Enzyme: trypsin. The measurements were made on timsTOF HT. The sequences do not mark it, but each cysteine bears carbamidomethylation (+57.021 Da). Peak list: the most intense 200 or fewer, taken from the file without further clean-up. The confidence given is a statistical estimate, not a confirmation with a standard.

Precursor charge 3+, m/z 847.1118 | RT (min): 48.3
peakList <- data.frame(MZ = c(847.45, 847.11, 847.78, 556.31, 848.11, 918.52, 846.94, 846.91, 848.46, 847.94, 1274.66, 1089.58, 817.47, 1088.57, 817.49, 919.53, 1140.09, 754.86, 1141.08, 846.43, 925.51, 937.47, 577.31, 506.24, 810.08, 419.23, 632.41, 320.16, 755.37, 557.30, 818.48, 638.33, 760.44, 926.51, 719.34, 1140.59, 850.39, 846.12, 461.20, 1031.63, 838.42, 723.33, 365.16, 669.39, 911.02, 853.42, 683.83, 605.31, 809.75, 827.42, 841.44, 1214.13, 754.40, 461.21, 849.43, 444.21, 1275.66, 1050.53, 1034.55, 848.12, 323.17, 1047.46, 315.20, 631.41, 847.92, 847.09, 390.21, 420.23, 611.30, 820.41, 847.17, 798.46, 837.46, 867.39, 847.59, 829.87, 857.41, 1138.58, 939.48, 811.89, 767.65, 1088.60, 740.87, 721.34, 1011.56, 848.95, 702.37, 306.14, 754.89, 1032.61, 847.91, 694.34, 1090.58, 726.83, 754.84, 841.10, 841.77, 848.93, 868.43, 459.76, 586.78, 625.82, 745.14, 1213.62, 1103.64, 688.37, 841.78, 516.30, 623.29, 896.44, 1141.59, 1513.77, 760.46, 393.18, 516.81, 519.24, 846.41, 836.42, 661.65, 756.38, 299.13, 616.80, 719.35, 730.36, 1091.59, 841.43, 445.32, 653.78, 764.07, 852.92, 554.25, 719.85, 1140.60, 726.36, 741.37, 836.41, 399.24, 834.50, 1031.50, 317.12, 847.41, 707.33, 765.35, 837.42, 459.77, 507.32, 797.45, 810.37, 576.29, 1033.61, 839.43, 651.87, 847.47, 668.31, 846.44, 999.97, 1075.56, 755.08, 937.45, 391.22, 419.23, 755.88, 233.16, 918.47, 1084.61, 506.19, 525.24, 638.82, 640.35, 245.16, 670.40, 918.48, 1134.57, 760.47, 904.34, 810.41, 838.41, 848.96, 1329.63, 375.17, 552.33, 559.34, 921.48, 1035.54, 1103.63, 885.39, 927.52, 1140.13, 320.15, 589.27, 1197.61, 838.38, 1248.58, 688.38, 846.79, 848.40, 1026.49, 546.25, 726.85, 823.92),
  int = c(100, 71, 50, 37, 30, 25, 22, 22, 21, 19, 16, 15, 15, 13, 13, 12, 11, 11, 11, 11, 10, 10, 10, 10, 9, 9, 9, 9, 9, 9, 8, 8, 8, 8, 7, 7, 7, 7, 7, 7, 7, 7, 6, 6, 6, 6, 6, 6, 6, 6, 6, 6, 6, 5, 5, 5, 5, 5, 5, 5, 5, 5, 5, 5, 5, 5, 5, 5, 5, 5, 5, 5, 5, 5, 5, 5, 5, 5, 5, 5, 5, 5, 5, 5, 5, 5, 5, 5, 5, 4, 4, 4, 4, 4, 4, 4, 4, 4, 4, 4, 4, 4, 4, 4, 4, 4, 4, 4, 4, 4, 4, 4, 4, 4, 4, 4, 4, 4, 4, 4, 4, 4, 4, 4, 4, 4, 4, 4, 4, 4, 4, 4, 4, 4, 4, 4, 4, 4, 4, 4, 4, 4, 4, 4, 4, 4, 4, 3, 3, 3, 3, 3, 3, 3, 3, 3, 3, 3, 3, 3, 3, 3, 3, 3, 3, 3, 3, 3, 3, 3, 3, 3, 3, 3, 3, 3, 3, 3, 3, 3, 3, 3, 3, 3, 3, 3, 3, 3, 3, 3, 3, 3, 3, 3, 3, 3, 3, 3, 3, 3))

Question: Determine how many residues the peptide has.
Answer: It contains 23 residues.

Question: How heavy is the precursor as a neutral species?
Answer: The neutral mass is 2538.314 Da, from (m/z − 1.00728) × 3.

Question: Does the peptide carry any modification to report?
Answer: Nope.

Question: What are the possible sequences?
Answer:
1. LFEESNFKIEEAALTGESVAVKK, probability 99%

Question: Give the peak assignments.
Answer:
y4+ 445.32
y6+ +SV 631.41
y7+ +E 760.46
y8+ +G 817.47
y9+ +T 918.52
y9++ 459.76
y10+ +L 1031.63
y10++ 516.30
y13++ +EAA 651.87
y20++ 1075.56
y21++ +E 1140.09
y22++ +F 1213.62
b3+ +LFE 390.21
b4+ +E 519.24
b7+ +SNF 867.39
b11++ 683.83
b12++ +A 719.34
b13++ +A 754.86
y11-H2O+ 1084.61
b15-H2O++ 852.92
b15-NH3++ 853.42
p-H2O+++ 841.10
p+++ 847.11
b12++ iso1 719.85
b13++ iso1 755.37
y8+ iso1 818.48
p-H2O+++ iso1 841.43
p-H2O+++ iso1 841.44
p-H2O+++ iso2 841.77
p-H2O+++ iso2 841.78
p+++ iso1 847.45
p+++ iso2 847.78
y9+ iso1 919.53
y21++ iso1 1140.59
y21++ iso1 1140.60
y22++ iso1 1214.13

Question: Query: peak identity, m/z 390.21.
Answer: The peak at m/z 390.21 comes from b3+, that is, the first 3 residues (LFE), charge 1+.

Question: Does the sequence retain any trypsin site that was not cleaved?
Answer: The count is 2, after K8 and K22.